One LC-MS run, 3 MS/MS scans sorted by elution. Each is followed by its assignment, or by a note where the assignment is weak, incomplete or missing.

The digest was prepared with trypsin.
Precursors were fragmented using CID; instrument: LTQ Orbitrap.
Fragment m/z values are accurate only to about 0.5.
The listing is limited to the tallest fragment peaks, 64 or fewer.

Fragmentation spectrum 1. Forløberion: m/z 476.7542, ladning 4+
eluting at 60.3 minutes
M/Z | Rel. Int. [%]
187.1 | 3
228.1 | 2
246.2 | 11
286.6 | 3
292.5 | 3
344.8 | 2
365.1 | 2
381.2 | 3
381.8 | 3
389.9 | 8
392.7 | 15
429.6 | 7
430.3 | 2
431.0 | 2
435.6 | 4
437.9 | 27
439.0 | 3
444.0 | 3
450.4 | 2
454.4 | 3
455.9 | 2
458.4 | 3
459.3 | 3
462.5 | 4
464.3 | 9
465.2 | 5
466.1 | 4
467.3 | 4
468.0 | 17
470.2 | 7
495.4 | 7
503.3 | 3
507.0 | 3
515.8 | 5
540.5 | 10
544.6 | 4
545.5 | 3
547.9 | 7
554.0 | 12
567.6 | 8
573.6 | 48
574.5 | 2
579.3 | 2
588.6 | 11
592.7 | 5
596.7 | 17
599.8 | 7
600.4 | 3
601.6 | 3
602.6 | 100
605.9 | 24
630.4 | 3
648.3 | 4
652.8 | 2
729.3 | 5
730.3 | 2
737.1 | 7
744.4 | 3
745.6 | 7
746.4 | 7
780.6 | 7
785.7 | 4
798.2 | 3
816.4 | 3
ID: unassigned

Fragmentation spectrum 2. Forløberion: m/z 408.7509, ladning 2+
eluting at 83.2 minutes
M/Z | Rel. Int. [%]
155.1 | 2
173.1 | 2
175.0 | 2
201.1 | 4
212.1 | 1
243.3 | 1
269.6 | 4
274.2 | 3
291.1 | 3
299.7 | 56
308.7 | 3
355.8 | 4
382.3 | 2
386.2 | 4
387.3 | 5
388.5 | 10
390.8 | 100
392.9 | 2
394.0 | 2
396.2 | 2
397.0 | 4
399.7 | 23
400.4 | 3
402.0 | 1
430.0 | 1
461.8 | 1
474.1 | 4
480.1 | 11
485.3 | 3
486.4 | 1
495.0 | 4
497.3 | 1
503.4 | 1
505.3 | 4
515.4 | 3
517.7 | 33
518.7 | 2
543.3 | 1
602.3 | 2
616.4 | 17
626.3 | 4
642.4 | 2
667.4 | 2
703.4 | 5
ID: SIVSGVVR
Conf.: 60%
Not ruled out: LSTQVIR (10%); something unlisted (30%)
Another sequence also explains some of the peaks.
Annotation for the first candidate: 201.1 is b2 | 274.2 is y2 | 299.7 is y6-H2O^2 | 308.7 is y6^2 | 387.3 is b4 | 399.7 is precursor-H2O^2 | 515.4 is a6 | 616.4 is y6

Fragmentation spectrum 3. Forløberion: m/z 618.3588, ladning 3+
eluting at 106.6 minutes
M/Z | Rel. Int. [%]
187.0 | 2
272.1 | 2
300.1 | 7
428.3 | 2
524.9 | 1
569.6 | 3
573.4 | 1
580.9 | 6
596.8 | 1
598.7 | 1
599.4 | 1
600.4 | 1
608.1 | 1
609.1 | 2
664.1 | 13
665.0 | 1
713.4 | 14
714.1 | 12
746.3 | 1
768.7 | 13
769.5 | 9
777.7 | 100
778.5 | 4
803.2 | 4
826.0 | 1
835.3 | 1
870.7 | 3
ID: VSGLAVVAIDVNGIMPAVK
Conf.: 45%
Not ruled out: something unlisted (55%)
Annotation: 300.1 is y3-NH3 | 428.3 is b5 | 664.1 is y13^2 | 713.4 is y14^2 | 768.7 is b16^2